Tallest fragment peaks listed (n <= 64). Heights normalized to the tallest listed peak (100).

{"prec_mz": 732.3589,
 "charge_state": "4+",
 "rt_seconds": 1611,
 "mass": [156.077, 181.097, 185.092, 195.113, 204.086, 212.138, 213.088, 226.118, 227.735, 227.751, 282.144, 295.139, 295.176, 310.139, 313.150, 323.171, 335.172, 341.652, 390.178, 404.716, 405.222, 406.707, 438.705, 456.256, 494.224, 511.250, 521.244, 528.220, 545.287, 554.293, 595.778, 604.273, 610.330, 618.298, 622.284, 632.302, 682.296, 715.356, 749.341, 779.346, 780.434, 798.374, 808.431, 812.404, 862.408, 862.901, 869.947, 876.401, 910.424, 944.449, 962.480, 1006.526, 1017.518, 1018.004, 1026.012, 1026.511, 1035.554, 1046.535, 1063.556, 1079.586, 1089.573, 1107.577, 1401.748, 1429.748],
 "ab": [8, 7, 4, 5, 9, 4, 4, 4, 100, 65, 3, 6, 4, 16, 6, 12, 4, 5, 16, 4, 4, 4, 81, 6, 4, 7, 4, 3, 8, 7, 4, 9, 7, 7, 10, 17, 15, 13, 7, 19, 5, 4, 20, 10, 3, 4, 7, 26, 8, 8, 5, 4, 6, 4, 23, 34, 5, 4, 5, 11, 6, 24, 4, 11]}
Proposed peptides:
#1 RPTTPGPTPTTPPQPPDPSQPPPGPM(+15.99)QH - 0.90
Theoretical neutral mass: 2925.4079 Da; Explained intensity: 65%; Backbone bonds with an ion: 12 of 27; Neutral mass: 2925.406 Da
Annotated peaks: 156.077 (y1) | 185.092 (internal PS) | 195.113 (internal PP) | 213.088 (internal PD) | 226.118 (internal PQ) | 295.139 (internal PSQ-H2O) | 310.139 (internal PPD) | 313.150 (internal PSQ) | 323.171 (internal PPQ) | 341.652 (y6(2+)) | 390.178 (y7(2+)) | 404.716 (b8(2+)) | 406.707 (y8-CH4SO(2+)) | 438.705 (y8(2+)) | 456.256 (b4) | 494.224 (y9-NH3(2+)) | 521.244 (y5-CH4SO) | 528.220 (y4) | 545.287 (b11-H2O(2+)) | 554.293 (b11(2+)) | 610.330 (b6) | 618.298 (y6-CH4SO) | 622.284 (internal PPDPSQ) | 632.302 (internal PPQPPD) | 682.296 (y6) | 715.356 (y7-CH4SO) | 749.341 (y14(2+)) | 779.346 (y7) | 780.434 (a8) | 808.431 (b8) | 812.404 (y8-CH4SO) | 869.947 (b17(2+)) | 876.401 (y8) | 910.424 (y17(2+)) | 1006.526 (b10) | 1026.012 (b20(2+)) | 1026.511 (b20(2+) 13C) | 1079.586 (a11) | 1089.573 (b11-H2O) | 1107.577 (b11) | 1401.748 (a14) | 1429.748 (b14)

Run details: The proteins underwent trypsin digestion. Which fragmentation method? HCD.